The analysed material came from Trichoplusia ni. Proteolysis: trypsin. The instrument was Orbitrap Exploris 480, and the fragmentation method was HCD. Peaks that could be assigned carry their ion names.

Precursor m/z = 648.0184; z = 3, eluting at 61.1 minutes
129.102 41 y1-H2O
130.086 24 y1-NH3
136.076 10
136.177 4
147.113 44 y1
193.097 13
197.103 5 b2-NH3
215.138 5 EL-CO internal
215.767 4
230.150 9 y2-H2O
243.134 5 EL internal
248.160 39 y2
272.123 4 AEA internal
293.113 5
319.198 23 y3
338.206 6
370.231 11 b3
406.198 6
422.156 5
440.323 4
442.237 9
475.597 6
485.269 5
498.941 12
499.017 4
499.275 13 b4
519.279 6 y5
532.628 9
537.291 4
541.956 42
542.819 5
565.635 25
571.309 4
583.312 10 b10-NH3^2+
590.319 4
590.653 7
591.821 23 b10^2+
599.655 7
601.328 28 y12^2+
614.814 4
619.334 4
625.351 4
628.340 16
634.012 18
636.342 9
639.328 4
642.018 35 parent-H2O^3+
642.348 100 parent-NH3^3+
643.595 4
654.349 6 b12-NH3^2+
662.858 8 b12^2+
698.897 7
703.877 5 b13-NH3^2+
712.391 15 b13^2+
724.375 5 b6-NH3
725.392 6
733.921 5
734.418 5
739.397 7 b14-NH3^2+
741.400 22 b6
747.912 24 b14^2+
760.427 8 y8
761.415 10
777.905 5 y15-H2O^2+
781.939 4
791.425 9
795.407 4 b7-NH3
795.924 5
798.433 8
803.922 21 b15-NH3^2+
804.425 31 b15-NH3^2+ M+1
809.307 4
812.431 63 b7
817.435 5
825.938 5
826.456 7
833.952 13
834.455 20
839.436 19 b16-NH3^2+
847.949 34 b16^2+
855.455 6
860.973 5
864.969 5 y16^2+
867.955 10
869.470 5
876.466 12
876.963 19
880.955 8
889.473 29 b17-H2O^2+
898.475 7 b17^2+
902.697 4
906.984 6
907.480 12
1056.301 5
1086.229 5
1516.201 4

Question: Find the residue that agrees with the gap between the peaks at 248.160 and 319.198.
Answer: The spacing comes out at 71.038. That corresponds to alanine (A), residue mass 71.037.

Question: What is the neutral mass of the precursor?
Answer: 1941.033 Da, i.e. (m/z − 1.00728) × 3.

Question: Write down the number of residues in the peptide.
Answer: 18 residues in total.

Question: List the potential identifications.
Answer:
1. GRRELEARVDAAVAEATK - 99%

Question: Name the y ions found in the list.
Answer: y1, y2, y3, y5, y8, y12 and y16.

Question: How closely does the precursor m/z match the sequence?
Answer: The error is -3.0 ppm relative to the theoretical m/z of 648.0203.